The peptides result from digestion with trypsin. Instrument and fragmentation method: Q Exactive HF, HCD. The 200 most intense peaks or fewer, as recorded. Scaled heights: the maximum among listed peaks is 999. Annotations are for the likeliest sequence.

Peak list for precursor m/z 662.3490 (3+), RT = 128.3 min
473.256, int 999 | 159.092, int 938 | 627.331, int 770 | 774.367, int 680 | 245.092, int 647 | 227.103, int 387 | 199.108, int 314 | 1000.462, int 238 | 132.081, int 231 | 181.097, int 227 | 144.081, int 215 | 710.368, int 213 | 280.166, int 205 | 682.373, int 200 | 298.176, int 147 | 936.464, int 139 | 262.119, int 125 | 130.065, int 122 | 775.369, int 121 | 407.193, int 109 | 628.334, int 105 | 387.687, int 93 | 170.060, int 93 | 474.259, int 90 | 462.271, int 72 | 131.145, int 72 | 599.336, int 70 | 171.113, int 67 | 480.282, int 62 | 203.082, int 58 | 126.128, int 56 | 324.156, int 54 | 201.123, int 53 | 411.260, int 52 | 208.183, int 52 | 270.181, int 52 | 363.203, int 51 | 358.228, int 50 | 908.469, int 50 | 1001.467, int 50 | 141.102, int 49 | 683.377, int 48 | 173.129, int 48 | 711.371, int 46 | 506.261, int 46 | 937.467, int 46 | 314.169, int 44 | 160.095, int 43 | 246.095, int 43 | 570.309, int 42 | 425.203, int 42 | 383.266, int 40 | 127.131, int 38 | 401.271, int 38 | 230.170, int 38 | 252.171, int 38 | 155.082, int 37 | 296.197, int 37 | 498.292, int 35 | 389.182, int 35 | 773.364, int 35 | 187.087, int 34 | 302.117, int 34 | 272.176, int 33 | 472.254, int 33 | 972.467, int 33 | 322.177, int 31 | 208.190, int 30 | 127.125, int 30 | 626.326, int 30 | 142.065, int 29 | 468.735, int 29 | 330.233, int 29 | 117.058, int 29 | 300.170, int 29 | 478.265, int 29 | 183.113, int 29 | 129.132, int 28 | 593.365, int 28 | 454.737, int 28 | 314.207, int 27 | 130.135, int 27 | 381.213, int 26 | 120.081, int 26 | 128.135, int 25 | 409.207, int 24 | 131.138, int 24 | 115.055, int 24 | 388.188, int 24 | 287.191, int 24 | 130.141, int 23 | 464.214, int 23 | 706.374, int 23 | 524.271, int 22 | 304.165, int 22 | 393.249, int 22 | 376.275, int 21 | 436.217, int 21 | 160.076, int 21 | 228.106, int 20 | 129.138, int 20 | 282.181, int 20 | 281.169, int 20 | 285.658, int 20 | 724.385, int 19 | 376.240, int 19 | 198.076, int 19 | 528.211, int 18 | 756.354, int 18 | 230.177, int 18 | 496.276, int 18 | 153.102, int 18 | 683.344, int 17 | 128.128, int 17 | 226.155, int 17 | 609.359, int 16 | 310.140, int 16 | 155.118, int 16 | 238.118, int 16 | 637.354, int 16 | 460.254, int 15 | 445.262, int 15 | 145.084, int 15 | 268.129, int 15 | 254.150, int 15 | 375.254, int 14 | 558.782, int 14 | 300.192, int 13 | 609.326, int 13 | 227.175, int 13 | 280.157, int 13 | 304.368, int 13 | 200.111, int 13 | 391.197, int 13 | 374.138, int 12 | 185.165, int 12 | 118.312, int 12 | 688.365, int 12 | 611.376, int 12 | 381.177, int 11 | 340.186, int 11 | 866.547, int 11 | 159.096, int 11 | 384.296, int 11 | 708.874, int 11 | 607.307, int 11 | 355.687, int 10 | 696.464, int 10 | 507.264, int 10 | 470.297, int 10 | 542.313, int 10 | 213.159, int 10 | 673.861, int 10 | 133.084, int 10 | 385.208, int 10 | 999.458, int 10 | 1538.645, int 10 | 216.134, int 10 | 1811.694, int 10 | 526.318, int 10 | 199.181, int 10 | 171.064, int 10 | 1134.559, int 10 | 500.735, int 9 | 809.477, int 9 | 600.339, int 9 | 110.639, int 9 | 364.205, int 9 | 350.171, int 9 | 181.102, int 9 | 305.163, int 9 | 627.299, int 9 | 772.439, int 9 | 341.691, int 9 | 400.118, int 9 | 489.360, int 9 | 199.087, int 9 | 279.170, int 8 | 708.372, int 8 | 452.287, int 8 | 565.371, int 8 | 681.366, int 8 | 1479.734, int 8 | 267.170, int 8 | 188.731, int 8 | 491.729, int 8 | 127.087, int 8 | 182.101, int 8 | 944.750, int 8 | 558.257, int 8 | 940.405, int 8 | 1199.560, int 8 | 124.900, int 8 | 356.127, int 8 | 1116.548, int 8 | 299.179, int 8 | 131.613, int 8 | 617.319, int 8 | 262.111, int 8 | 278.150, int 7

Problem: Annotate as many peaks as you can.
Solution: 473.256 -> b3, 159.092 -> imm(W), 627.331 -> b5, 774.367 -> b6, 227.103 -> int. PE, 199.108 -> int. PT, 1000.462 -> b8, 181.097 -> int. PT-H2O, 710.368 -> b6-CH4SO, 280.166 -> int. PTV-H2O, 298.176 -> int. PTV, 936.464 -> b8-CH4SO, 262.119 -> y2, 775.369 -> b6 isotope, 628.334 -> b5 isotope, 474.259 -> b3 isotope, 131.145 -> reporter, 599.336 -> a5, 171.113 -> int. PT-CO, 126.128 -> reporter, 324.156 -> int. PEP, 201.123 -> int. TV, 411.260 -> int. PTVL, 358.228 -> b2, 1001.467 -> b8 isotope, 173.129 -> int. TV-CO, 711.371 -> b6-CH4SO isotope, 937.467 -> b8-CH4SO isotope, 160.095 -> imm(W) isotope, 570.309 -> b4, 425.203 -> int. PEPT, 127.131 -> reporter, 230.170 -> cleaved tag, 155.082 -> int. PG, 296.197 -> int. TVL-H2O, 498.292 -> int. PTVLS, 302.117 -> int. PGM[Oxidation], 272.176 -> int. LW-CO, 972.467 -> a8, 127.125 -> reporter, 330.233 -> a2, 300.170 -> int. LW, 183.113 -> int. TV-H2O, 129.132 -> reporter, 314.207 -> int. TVL, 130.135 -> reporter, 128.135 -> reporter, 131.138 -> reporter, 287.191 -> b1, 130.141 -> reporter, 524.271 -> int. PEPTV, 228.106 -> int. PE isotope, 129.138 -> reporter, 282.181 -> int. VLS-H2O, 281.169 -> int. PTV-H2O isotope, 528.211 -> int. PGM[Oxidation]PE, 756.354 -> b6-H2O, 128.128 -> reporter, 637.354 -> int. PEPTVL, 445.262 -> a3, 300.192 -> int. VLS, 609.326 -> b5-H2O, 227.175 -> int. LL, 200.111 -> int. PT isotope, 374.138 -> int. M[Oxidation]PE, 185.165 -> int. VL-CO, 611.376 -> int. PTVLSL, 542.313 -> a4, 213.159 -> int. VL, 199.181 -> int. LL-CO, 1134.559 -> b10-CH4SO, 600.339 -> a5 isotope, 1479.734 -> b13-H2O, 127.087 -> int. PG-CO, 182.101 -> int. PT-H2O isotope, 356.127 -> int. M[Oxidation]PE-H2O, 299.179 -> int. PTV isotope

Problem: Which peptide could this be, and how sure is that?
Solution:
  [TMT6plex]-GADPGM[Oxidation]PEPTVLSLLWG (near certain, 99%)